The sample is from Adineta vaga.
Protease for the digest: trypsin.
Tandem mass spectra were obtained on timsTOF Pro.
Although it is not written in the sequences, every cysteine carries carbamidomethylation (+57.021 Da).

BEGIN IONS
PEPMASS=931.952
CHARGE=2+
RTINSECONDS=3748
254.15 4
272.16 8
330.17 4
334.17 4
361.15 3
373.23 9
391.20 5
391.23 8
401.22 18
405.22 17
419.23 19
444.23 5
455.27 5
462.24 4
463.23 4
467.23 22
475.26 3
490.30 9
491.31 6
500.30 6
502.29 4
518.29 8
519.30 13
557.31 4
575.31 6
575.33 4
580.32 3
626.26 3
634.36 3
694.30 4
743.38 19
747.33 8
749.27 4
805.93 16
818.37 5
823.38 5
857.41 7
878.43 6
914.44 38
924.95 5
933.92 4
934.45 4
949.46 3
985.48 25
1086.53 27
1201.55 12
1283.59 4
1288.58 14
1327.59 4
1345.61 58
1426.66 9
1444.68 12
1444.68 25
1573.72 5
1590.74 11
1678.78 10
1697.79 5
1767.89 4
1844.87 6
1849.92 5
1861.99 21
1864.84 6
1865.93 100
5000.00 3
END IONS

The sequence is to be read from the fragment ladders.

A neutral mass of 1861.889 Da follows from the precursor at m/z 931.952 with charge 2+.

y ions: C-terminus first, starting mass water plus a proton (19.018):
y 467.23: +448.21 = an unread stretch
y 580.32: +113.09 = L/I
y 743.38: +163.06 = Y
y 857.41: +114.03 = N
y 914.44: +57.03 = G
y 985.48: +71.04 = A
y 1086.53: +101.05 = T
y 1201.55: +115.02 = D
y 1288.58: +87.03 = S
y 1345.61: +57.03 = G
y 1444.68: +99.07 = V
y 1678.78: +234.10 = a gap that may be A + Y, or F + S, or H + P (this step gives no order)
Mass difference, last y ion to MH+: 184.12 = a gap that may be A + L/I (this step gives no order)

b ladder (N-terminus first), start = proton (1.007):
b 272.16: +271.15 = an unread stretch
b 419.23: +147.07 = F
b 518.29: +99.06 = V
b 575.31: +57.02 = G
b 878.43: +303.12 = a gap that may be M(+15.99) + R (this step gives no order)
b 949.46: +71.03 = A
b 1283.59: +334.13 = an unread stretch

Across the two ladders, b 272.16 to the complement of y 1678.78: 87.04 = S

Putting the steps together: <184.12>SFVGSDTAGNYL<448.21>. This is not a full sequence. L is written for L/I.

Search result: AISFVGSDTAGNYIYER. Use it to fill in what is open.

184.12: AI, 184.121 by calculation
448.21: YER, 448.207 by calculation
Peptide mass: 1861.885 Da (calculated).

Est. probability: 0.99
Matched peaks:
254.15 b3-18
272.16 b3
334.17 internal SFV
391.20 internal NYI
391.23 a4
401.22 b4-18
419.23 b4
467.23 y3
500.30 b5-18
518.29 b5
557.31 b6-18
575.31 b6
580.32 y4
743.38 y5
857.41 y6
878.43 b9
914.44 y7
949.46 b10
985.48 y8
1086.53 y9
1201.55 y10
1283.59 b13
1288.58 y11
1327.59 y12-18
1345.61 y12
1426.66 y13-18
1444.68 y13
1573.72 y14-18
1678.78 y15